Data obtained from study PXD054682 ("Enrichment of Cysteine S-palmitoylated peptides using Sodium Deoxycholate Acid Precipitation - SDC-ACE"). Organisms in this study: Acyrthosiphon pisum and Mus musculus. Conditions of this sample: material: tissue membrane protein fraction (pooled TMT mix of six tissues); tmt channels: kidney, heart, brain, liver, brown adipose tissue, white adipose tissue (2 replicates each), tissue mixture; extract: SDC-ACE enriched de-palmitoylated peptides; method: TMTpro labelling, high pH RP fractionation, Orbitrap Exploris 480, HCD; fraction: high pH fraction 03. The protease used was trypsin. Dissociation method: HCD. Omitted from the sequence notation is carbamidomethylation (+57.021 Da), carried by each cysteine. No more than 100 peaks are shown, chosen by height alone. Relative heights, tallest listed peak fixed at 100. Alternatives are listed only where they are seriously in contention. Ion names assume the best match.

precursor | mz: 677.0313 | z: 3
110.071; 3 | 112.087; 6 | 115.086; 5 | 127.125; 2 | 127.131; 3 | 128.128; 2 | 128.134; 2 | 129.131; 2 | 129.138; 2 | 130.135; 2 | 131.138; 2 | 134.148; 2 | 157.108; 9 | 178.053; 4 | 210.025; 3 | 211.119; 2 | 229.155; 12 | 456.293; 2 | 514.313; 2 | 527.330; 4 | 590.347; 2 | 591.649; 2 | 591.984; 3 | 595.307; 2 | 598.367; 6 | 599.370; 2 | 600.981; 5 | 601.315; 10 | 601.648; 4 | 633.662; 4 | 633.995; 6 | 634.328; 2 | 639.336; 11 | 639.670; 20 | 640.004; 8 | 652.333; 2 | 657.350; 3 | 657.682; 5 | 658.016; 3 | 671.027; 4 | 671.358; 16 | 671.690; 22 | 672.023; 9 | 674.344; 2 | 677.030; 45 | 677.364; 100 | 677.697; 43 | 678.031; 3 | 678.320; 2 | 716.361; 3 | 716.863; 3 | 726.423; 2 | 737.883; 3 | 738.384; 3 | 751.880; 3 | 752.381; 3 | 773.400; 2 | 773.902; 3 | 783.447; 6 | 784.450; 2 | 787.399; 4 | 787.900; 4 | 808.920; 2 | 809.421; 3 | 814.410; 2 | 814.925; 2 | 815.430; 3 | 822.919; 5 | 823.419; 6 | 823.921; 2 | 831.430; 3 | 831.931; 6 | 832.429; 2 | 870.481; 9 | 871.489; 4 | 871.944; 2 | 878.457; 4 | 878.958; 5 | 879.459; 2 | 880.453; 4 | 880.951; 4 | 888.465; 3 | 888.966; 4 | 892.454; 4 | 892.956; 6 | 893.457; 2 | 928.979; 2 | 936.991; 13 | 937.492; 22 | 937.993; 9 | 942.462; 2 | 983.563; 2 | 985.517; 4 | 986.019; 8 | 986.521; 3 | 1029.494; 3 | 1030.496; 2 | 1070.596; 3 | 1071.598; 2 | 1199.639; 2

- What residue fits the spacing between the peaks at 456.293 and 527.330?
  With a residue mass of 71.037, alanine (A) matches the gap of 71.037.

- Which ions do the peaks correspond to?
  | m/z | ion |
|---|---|
| 229.155 | y2 +PL |
| 456.293 | y4 +AR |
| 527.330 | y5 +A |
| 598.367 | y6 +A |
| 726.423 | y7 +Q |
| 783.447 | y8 +G |
| 870.481 | y9 +S |
| 983.563 | y10 +L |
| 1070.596 | y11 +S |
| 1199.639 | y12 +E |
| 814.925 | y15^2+ +LCR |
| 888.465 | y16^2+ +F |
| 936.991 | y17^2+ +P |
| 514.313 | b4 |
| 674.344 | b5 +C |
| 652.333 | b11^2+ |
| 716.361 | b12^2+ +Q |
| 751.880 | b13^2+ +A |
| 787.399 | b14^2+ +A |
| 822.919 | b15^2+ +A |
| 942.462 | b7-17 |
| 1029.494 | b8-17 |
| 814.410 | b15-17^2+ |
| 892.454 | b16-17^2+ |
| 671.027 | p-18^3+ |
| 671.358 | p-17^3+ |
| 677.030 | p^3+ |
| 112.087 | immonium R-17 |
| 599.370 | y6 isotope |
| 671.690 | p-17^3+ isotope |
| 672.023 | p-17^3+ 2nd isotope |
| 677.364 | p^3+ isotope |
| 677.697 | p^3+ 2nd isotope |
| 678.031 | p^3+ 3rd isotope |
| 716.863 | b12^2+ isotope |
| 752.381 | b13^2+ isotope |
| 784.450 | y8 isotope |
| 787.900 | b14^2+ isotope |
| 815.430 | y15^2+ isotope |
| 823.419 | b15^2+ isotope |
| 823.921 | b15^2+ 2nd isotope |
| 871.489 | y9 isotope |
| 888.966 | y16^2+ isotope |
| 892.956 | b16-17^2+ isotope |
| 893.457 | b16-17^2+ 2nd isotope |
| 937.492 | y17^2+ isotope |
| 937.993 | y17^2+ 2nd isotope |
| 1030.496 | b8-17 isotope |
| 1071.598 | y11 isotope |

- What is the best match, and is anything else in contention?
  RPFLCRESLSGQAAARPL [0.99]

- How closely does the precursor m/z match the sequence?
  Error +1.7 ppm vs. calculated m/z 677.0302.